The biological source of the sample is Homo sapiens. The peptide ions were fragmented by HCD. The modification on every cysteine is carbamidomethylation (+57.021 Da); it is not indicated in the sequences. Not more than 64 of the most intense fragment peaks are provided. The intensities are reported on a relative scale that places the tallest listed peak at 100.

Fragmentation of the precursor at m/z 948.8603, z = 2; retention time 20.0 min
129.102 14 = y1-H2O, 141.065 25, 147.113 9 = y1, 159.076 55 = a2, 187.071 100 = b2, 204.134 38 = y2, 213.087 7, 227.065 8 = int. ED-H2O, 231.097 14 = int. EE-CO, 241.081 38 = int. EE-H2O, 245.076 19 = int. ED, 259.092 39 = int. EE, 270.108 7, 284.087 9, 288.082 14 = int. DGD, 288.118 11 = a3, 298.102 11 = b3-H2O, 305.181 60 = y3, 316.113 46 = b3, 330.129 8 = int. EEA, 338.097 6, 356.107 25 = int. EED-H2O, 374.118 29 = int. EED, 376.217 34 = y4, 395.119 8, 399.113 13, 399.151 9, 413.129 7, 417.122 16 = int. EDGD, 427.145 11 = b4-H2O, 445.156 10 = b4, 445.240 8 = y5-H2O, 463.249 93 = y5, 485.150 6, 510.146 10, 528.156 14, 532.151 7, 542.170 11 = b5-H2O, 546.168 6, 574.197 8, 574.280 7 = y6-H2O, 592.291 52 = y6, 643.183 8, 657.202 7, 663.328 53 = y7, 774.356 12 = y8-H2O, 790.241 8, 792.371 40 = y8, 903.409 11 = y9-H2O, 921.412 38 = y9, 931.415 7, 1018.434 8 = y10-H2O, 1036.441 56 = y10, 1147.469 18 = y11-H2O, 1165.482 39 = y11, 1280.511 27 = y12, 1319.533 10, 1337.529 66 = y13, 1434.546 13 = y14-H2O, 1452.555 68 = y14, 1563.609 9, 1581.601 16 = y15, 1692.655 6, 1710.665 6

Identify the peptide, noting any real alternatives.
GEEEDGDEDEEAESATGK (almost certain)

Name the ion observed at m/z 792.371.
Assignment for m/z 792.371: y8, i.e. the last 8 residues (EAESATGK), charge 1+.

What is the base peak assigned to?
Identity of m/z 187.071: b2 - the first 2 residues (GE), charge 1+.